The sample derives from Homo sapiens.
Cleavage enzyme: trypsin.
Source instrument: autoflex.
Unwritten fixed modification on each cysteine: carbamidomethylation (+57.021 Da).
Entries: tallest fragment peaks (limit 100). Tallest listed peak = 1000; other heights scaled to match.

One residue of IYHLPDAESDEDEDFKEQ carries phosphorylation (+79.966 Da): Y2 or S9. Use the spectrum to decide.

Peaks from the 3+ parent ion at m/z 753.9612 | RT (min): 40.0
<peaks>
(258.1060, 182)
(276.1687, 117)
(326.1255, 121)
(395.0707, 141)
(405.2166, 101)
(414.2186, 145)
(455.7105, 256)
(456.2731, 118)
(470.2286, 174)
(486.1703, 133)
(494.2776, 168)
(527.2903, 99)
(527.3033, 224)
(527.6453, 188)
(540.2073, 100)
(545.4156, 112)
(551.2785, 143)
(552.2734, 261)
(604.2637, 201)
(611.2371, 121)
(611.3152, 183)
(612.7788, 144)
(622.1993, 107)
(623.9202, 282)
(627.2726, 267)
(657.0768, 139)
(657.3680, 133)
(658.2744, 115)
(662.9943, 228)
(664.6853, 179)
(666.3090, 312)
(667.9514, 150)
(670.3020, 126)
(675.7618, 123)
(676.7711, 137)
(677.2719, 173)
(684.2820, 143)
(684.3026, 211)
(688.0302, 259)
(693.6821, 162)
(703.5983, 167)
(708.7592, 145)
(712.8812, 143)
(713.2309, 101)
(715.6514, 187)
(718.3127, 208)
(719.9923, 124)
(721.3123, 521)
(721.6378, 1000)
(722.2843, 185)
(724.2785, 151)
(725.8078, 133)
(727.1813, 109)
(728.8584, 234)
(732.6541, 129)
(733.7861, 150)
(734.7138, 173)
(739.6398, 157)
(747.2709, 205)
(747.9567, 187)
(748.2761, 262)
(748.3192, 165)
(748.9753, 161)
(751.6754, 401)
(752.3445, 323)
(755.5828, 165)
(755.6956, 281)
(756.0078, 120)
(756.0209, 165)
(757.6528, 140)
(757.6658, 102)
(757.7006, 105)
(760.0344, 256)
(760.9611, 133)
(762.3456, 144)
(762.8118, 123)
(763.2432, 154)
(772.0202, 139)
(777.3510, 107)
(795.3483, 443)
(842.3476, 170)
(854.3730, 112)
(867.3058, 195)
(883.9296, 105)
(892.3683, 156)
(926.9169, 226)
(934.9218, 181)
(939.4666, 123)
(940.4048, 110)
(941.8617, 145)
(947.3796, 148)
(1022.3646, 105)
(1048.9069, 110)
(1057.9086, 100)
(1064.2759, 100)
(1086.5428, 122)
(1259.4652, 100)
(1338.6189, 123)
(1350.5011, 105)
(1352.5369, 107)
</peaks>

b8(2+) at 470.2286, b4 at 527.3033 and y14(2+) at 867.3058: consistent with S9, not with Y2. The modification sits at S9, so the peptide is IYHLPDAES[Phospho]DEDEDFKEQ.

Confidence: 99%
Peak annotations:
- y2-H2O, 258.1060
- b3, 414.2186
- b8(2+), 470.2286
- b4, 527.3033
- y4, 551.2785
- b10(2+), 611.2371
- y5, 666.3090
- b11(2+), 675.7618
- y11-H3PO4(2+), 676.7711
- y11-H3PO4(2+) M+1, 677.2719
- b12-H3PO4(2+), 684.2820
- precursor-H3PO4(3+), 721.3123
- b12-H2O(2+), 724.2785
- precursor-H2O(3+), 747.9567
- y6-H2O, 777.3510
- y6, 795.3483
- y14(2+), 867.3058
- y7-H2O, 892.3683
- b8, 939.4666
- b17-NH3(2+), 1048.9069
- b11, 1350.5011
- y11-H3PO4, 1352.5369